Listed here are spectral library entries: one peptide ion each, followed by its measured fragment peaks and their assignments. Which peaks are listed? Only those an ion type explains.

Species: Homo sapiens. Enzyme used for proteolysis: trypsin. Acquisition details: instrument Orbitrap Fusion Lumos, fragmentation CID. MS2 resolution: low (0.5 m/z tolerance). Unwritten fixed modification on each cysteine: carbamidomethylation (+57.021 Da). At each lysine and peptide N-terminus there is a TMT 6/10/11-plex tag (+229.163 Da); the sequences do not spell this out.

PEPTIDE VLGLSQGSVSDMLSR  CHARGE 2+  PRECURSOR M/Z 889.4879
301.32 <20.5> [a1] 329.30 <44.6> [b1] 442.36 <40.4> [b2] 499.40 <47.3> [b3]
500.36 <18.2> [b3 isotope] 506.34 <100.0> [y4] 507.33 <42.9> [y4 isotope] 584.56 <16.1> [a4]
612.51 <45.2> [b4] 699.48 <27.5> [b5] 708.39 <15.8> [y6] 807.48 <7.6> [y7]
809.55 <11.2> [b6-H2O] 827.62 <26.8> [b6] 951.52 <29.9> [y9] 971.65 <12.4> [b8]
1053.73 <9.5> [b9-NH3] 1062.60 <7.7> [y10-NH3] 1070.67 <11.0> [b9] 1079.58 <15.5> [y10]
1166.64 <41.3> [y11] 1255.70 <10.1> [b11-NH3] 1272.78 <53.8> [b11] 1279.78 <8.0> [y12]
1336.75 <31.7> [y13] 1432.79 <8.2> [y14-NH3] 1449.84 <27.1> [y14]
Chance of being right: 0.99

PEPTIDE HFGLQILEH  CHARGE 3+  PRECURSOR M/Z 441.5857
156.08 <13.3> [y1] 267.10 <4.6> [y2-H2O] 285.16 <6.0> [y2] 286.35 <32.5> [b3 2+]
320.36 <5.9> [y5 2+] 342.95 <23.8> [b4 2+] 367.23 <26.7> [b1] 398.23 <19.0> [y3]
407.03 <100.0> [b5 2+] 463.63 <36.0> [b6 2+] 478.76 <4.8> [y8 2+] 511.30 <32.2> [y4]
514.29 <4.0> [b2] 520.27 <19.7> [b7 2+] 571.36 <20.0> [b3] 584.75 <33.4> [b8 2+]
639.42 <13.8> [y5] 684.44 <10.5> [b4] 752.45 <2.6> [y6]
Chance of being right: 0.99

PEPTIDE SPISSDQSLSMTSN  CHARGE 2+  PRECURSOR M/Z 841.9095
303.21 <2.1> [y3-H2O] 317.27 <7.8> [b1] 321.18 <14.2> [y3] 434.21 <1.7> [y4-H2O]
452.20 <6.8> [y4] 499.48 <4.5> [a3] 521.29 <7.3> [y5-H2O] 527.40 <35.5> [b3]
539.26 <42.3> [y5] 614.45 <6.4> [b4] 652.41 <7.3> [y6] 701.44 <4.8> [b5]
739.42 <10.4> [y7] 816.47 <6.0> [b6] 833.02 <17.0> [parent-H2O 2+] 867.39 <2.8> [y8]
944.63 <17.1> [b7] 982.43 <3.1> [y9] 1031.62 <10.5> [b8] 1069.47 <5.7> [y10]
1126.66 <2.9> [b9-H2O] 1144.71 <100.0> [b9] 1145.74 <3.0> [b9 isotope] 1156.57 <29.6> [y11]
1157.48 <2.4> [y11 isotope] 1213.62 <5.4> [b10-H2O] 1231.76 <21.4> [b10] 1344.75 <2.5> [b11-H2O]
1362.76 <54.6> [b11] 1363.78 <2.3> [b11 isotope] 1366.71 <17.2> [y13] 1463.81 <11.2> [b12]
Chance of being right: 0.99